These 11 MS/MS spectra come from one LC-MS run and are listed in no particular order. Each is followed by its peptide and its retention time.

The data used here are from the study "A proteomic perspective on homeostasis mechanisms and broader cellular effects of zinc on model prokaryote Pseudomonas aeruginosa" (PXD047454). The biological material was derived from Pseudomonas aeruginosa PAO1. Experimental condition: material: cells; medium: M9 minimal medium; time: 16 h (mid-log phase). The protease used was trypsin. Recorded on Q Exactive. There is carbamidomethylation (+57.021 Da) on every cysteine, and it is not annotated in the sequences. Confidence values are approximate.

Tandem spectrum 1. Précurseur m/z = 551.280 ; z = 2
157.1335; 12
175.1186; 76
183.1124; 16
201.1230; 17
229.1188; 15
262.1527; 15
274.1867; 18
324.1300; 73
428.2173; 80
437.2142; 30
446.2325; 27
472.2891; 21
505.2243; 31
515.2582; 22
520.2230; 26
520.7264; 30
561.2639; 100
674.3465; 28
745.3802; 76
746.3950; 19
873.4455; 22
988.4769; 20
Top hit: LDQAIDAAER - 99%
Fragment assignments: 175.1186: y1 +R, 446.2325: y4 +AAE, 561.2639: y5 +D, 674.3465: y6 +I, 745.3802: y7 +A, 873.4455: y8 +Q, 988.4769: y9 +D, 229.1188: b2 +LD, 428.2173: b4 +QA, 201.1230: a2
Retention time: 48.9 min

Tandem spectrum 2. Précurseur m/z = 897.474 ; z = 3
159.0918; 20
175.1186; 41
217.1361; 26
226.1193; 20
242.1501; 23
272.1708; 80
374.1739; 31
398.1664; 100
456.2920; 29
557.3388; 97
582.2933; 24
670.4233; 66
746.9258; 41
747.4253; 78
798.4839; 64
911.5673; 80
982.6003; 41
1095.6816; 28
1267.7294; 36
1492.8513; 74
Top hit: MIELEQEDPIPQGDLALQITALPR - 99%
Fragment assignments: 175.1186: y1 +R, 272.1708: y2 +P, 456.2920: y4 +AL, 557.3388: y5 +T, 670.4233: y6 +I, 798.4839: y7 +Q, 911.5673: y8 +L, 982.6003: y9 +A, 1095.6816: y10 +L, 1267.7294: y12 +GD, 1492.8513: y14 +PQ, 746.9258: y14(2+), 374.1739: b3 +MIE, 217.1361: a2, 226.1193: PQ internal, 242.1501: LQ internal, 398.1664: PQGD internal
Retention time: 185.2 min

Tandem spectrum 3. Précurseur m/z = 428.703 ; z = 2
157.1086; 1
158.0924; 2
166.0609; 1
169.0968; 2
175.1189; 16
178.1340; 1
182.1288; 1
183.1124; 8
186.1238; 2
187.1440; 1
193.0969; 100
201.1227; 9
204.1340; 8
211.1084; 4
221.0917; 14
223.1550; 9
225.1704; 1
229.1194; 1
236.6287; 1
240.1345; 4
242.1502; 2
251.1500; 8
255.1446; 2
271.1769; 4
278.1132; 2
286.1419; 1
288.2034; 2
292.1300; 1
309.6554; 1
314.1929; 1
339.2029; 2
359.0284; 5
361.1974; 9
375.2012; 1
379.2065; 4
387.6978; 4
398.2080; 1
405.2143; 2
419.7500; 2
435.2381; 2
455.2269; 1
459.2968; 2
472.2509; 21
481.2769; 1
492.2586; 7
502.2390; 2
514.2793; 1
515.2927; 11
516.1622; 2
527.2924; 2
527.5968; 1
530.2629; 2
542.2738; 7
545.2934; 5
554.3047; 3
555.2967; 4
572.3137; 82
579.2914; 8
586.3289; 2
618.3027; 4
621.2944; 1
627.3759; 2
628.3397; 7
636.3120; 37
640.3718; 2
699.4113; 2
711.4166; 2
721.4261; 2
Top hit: GYGSGM(ox)LR - 99%
Fragment assignments: 175.1189: y1 +R, 288.2034: y2 +L, 435.2381: y3 +M(ox), 492.2586: y4 +G, 579.2914: y5 +S, 636.3120: y6 +G, 221.0917: b2 +GY, 278.1132: b3 +G, 157.1086: y1-H2O, 158.0924: y1-NH3, 271.1769: y2-NH3, 515.2927: y5-CH4SO, 572.3137: y6-CH4SO, 618.3027: y6-H2O, 309.6554: y6-H2O(2+), 193.0969: a2
Retention time: 33.7 min

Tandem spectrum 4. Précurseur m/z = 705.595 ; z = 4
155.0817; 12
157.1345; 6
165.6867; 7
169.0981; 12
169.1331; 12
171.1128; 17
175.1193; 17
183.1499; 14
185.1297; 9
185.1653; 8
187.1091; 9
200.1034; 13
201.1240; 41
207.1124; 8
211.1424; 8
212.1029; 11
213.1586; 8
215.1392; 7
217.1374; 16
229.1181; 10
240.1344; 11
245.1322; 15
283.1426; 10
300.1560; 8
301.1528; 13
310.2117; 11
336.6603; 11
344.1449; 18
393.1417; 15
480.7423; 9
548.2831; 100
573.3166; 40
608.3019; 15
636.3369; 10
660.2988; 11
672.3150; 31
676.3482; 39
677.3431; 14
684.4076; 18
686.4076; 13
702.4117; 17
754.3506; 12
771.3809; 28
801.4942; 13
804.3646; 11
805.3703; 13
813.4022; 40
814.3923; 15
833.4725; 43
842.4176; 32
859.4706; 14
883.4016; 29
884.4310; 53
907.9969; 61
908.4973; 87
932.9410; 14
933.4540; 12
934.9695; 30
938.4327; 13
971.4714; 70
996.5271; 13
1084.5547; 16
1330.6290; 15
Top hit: LMNQANVAIVSAYNDMLSAHQPFER - 99%
Fragment assignments: 175.1193: y1 +R, 548.2831: y4 +PFE, 676.3482: y5 +Q, 813.4022: y6 +H, 884.4310: y7 +A, 971.4714: y8 +S, 1084.5547: y9 +L, 608.3019: y10(2+) +M, 1330.6290: y11 +D, 804.3646: y13(2+) +YN, 883.4016: y15(2+) +SA, 932.9410: y16(2+) +V, 245.1322: b2 +LM, 672.3150: b6, 771.3809: b7 +V, 842.4176: b8 +A, 754.3506: b7-NH3, 217.1374: a2, 157.1345: AI-CO internal, 169.0981: VS-H2O internal, 171.1128: VA internal, 185.1297: AI internal, 185.1653: IV-CO internal, 187.1091: VS internal, 200.1034: QA internal, 201.1240: LS internal, 213.1586: IV internal, 393.1417: YND internal
Retention time: 183.0 min

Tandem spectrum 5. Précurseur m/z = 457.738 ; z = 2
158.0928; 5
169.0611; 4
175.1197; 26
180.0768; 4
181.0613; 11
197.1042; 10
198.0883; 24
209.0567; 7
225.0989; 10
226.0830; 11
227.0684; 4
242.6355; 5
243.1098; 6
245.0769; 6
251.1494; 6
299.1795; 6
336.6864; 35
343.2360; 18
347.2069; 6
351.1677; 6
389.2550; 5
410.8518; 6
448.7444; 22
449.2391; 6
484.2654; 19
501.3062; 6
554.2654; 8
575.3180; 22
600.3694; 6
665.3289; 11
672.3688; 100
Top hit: QNPGETLR - 99%
Fragment assignments: 175.1197: y1 +R, 389.2550: y3 +TL, 575.3180: y5 +GE, 672.3688: y6 +P, 336.6864: y6(2+), 243.1098: b2 +QN, 158.0928: y1-NH3, 225.0989: b2-H2O, 226.0830: b2-NH3
Retention time: 26.0 min

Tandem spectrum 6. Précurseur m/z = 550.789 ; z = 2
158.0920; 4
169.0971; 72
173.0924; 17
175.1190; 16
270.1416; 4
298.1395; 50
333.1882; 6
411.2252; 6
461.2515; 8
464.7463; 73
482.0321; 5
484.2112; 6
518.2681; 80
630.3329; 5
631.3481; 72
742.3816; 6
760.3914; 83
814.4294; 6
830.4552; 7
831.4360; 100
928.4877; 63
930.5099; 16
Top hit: ATPAELGQSAR - 99%
Fragment assignments: 175.1190: y1 +R, 333.1882: y3 +SA, 461.2515: y4 +Q, 518.2681: y5 +G, 631.3481: y6 +L, 760.3914: y7 +E, 831.4360: y8 +A, 928.4877: y9 +P, 464.7463: y9(2+), 173.0924: b2 +AT, 270.1416: b3 +P, 158.0920: y1-NH3, 742.3816: y7-H2O, 169.0971: PA internal, 298.1395: PAE internal, 411.2252: PAEL internal
Retention time: 39.9 min

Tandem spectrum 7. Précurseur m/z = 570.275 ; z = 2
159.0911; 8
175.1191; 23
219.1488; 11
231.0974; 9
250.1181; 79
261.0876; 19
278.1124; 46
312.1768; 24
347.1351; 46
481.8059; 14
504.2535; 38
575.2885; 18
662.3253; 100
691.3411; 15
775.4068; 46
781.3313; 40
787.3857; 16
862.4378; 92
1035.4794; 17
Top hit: NYSLSAASNGR - 99%
Fragment assignments: 175.1191: y1 +R, 504.2535: y5, 575.2885: y6 +A, 662.3253: y7 +S, 775.4068: y8 +L, 862.4378: y9 +S, 278.1124: b2 +NY, 261.0876: b2-NH3, 347.1351: b3-H2O, 250.1181: a2
Retention time: 52.5 min

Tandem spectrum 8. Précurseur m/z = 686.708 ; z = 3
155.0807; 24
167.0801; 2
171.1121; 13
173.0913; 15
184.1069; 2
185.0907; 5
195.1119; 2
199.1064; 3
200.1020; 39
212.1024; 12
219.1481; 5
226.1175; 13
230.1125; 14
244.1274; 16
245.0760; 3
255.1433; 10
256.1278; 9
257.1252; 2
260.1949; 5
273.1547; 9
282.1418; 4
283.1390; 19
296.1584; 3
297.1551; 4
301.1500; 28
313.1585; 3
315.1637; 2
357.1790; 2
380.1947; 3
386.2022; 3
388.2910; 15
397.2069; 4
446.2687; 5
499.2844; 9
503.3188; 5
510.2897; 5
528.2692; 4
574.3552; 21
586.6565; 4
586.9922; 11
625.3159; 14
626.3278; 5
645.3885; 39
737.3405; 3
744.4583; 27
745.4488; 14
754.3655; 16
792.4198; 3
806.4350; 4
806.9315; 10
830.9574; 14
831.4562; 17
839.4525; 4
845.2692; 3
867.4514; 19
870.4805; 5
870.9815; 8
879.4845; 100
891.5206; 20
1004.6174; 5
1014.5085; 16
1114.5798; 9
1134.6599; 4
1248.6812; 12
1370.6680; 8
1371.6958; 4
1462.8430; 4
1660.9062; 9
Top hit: AGATPPTTLDELFVAADKLK - 99%
Fragment assignments: 260.1949: y2 +LK, 388.2910: y3 +K, 503.3188: y4 +D, 574.3552: y5 +A, 645.3885: y6 +A, 744.4583: y7 +V, 891.5206: y8 +F, 446.2687: y8(2+), 1004.6174: y9 +L, 1248.6812: y11 +DE, 1660.9062: y15, 830.9574: y15(2+), 879.4845: y16(2+) +P, 200.1020: b3 +AGA, 301.1500: b4 +T, 870.4805: y16-H2O(2+), 870.9815: y16-NH3(2+), 283.1390: b4-H2O, 380.1947: b5-H2O, 792.4198: b9-H2O, 273.1547: a4, 155.0807: AT-H2O internal, 171.1121: VA internal, 173.0913: AT internal, 195.1119: PP internal, 199.1064: TP internal, 212.1024: GAT-H2O internal, 230.1125: GAT internal, 244.1274: DK internal, 245.0760: DE internal, 296.1584: TPP internal, 315.1637: ADK internal, 386.2022: AADK internal, 397.2069: TPPT internal, 510.2897: PPTTL internal, 625.3159: PPTTLD internal, 831.4562: y15(2+) iso1
Retention time: 184.6 min

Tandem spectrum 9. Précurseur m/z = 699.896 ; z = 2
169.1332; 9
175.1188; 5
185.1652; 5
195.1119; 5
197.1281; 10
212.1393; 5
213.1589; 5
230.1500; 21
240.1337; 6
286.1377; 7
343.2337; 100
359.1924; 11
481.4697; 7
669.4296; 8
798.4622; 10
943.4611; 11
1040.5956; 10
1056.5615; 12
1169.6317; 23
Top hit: TKEELEAAAIPVK - 99%
Fragment assignments: 343.2337: y3 +PVK, 669.4296: y7, 798.4622: y8 +E, 1040.5956: y10 +EL, 1169.6317: y11 +E, 230.1500: b2 +TK, 359.1924: b3 +E, 943.4611: b9, 1056.5615: b10 +I, 212.1393: b2-H2O, 169.1332: PV-CO internal, 197.1281: PV internal
Retention time: 78.3 min

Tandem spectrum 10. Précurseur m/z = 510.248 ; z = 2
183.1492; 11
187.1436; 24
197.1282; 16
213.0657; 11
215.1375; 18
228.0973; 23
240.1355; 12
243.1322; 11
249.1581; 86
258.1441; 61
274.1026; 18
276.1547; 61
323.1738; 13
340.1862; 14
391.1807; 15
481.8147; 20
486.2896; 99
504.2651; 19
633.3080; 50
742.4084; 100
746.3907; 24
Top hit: DGTLEIDEK - 99%
Fragment assignments: 276.1547: y2 +EK, 391.1807: y3 +D, 504.2651: y4 +I, 633.3080: y5 +E, 746.3907: y6 +L, 274.1026: b3 +DGT, 258.1441: y2-H2O
Retention time: 56.0 min

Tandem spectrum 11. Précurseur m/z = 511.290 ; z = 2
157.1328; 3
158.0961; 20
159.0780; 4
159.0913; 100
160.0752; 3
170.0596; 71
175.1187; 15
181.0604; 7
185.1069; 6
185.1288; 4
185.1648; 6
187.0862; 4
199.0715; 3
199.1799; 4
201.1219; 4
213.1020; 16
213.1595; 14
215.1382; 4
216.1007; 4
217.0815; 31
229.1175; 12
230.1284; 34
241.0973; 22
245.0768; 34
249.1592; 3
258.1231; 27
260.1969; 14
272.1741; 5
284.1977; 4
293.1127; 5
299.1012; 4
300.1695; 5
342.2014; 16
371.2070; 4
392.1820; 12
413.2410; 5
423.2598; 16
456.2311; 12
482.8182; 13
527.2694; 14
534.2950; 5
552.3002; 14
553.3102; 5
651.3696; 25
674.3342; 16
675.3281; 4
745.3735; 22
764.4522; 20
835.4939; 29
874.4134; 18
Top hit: WALVEYLK - 99%
Fragment assignments: 260.1969: y2 +LK, 423.2598: y3 +Y, 552.3002: y4 +E, 651.3696: y5 +V, 764.4522: y6 +L, 835.4939: y7 +A, 258.1231: b2 +WA, 371.2070: b3 +L, 534.2950: y4-H2O, 230.1284: a2, 284.1977: ALV internal, 342.2014: LVE internal, 392.1820: VEY internal, 413.2410: ALVE internal, 159.0913: W immonium
Likely co-fragmented peptide: DEILWEAFASGHR (3+), giving 175.1187: y1, 245.0768: b2, 456.2311: y4, 527.2694: y5, 674.3342: y6, 745.3735: y7, 874.4134: y8
Retention time: 157.8 min